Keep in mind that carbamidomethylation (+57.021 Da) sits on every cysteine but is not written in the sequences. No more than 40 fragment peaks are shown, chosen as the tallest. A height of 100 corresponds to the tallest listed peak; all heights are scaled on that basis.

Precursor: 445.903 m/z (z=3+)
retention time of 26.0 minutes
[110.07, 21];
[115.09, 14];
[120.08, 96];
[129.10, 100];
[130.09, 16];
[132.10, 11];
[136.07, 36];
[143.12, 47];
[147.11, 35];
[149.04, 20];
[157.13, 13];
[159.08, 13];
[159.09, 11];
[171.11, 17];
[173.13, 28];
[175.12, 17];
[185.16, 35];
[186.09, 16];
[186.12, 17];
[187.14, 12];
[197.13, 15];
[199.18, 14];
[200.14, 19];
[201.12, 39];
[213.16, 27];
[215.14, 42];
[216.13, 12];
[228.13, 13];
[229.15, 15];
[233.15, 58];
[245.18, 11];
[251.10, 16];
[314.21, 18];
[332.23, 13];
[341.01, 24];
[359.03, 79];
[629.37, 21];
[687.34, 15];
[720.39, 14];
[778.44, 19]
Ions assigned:
imm F 120.08
y1-H2O+ 129.10
y1-NH3+ 130.09
y1+ 147.11
b2+ 159.08
y3+ 332.23
y7+ 778.44
Assignment: TGNDAVAEFVGKK
Estimated confidence: 0.90
Close rivals: none
Modified residues: none
Chemical formula: C58H94N16O20
Calculated mass: 1334.6830 Da
Share of listed intensity explained: 28%
Bond coverage: 4 of 12

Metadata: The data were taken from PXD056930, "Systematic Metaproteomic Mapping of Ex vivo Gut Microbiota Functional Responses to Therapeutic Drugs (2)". Experimental condition: organism: human gut metagenome; material: feces (ex vivo cultured gut microbiota). Proteins were cut into peptides with trypsin. Mass spectrometer: Orbitrap Exploris 480. Fragmentation method: HCD.